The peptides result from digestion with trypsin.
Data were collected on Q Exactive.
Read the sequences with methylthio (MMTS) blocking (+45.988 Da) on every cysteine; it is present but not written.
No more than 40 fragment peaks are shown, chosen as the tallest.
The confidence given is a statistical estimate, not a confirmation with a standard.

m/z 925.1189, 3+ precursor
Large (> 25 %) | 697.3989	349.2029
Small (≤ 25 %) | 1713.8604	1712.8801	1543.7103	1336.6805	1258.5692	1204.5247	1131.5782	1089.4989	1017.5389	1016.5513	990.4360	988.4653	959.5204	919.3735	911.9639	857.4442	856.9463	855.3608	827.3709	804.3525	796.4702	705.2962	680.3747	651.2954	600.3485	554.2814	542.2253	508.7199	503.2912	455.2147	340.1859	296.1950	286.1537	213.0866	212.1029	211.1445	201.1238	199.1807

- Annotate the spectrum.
  y_4 = 503.2912, y_5 +P = 600.3485, y_6 +P = 697.3989, y_6²⁺ = 349.2029, y_7 +V = 796.4702, y_8 +Y = 959.5204, y_9 +G = 1016.5513, y_10 +D = 1131.5782, b_2 +VW = 286.1537, b_8 = 827.3709, b_9 +Y = 990.4360, b_10 +V = 1089.4989, b_11 +D = 1204.5247, b_14 +PLE = 1543.7103, y_6-NH3 = 680.3747, internal PL = 211.1445, internal DP = 213.0866, internal PLE = 340.1859, internal DPLE = 455.2147, internal PLEVD = 554.2814

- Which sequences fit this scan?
  VWPSGDNAYVDPLEVDGYVPPSQLR [very high]

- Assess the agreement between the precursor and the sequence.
  Error in ppm: -1.7 (calculated m/z 925.1204).

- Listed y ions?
  y4, y5, y6, y7, y8, y9 and y10.

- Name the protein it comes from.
  pyruvate kinase (LOC103517401, A0A3Q0JE86), residues 2 to 26.